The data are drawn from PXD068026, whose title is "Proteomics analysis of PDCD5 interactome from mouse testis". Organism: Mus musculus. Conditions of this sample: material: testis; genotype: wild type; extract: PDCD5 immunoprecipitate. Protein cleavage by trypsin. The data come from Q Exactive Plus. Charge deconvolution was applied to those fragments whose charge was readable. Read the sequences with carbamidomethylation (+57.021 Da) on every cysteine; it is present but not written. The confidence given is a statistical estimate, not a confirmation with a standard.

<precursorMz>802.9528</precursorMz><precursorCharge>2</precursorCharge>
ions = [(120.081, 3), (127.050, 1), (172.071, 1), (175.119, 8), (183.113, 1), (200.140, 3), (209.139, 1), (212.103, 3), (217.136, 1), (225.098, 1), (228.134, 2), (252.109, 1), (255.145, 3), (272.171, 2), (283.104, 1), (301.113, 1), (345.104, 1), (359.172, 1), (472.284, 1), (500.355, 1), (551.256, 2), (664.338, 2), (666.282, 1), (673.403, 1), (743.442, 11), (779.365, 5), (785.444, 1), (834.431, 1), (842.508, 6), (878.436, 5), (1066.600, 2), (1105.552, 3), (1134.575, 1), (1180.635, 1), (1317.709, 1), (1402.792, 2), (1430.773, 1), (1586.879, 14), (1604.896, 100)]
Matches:
- QVLLSAAEAAEVILR + a sodium ion in place of a proton (+21.982 Da) (site open): low
Fragment assignments:
- 175.12: y1
- 200.14: a2
- 228.13: b2
- 500.36: y4
- 834.43: b8
- 1105.55: b11
- 1134.58: y11-NH3
- 1317.71: b13
- 1402.79: a14
- 1430.77: b14
- 1604.90: precursor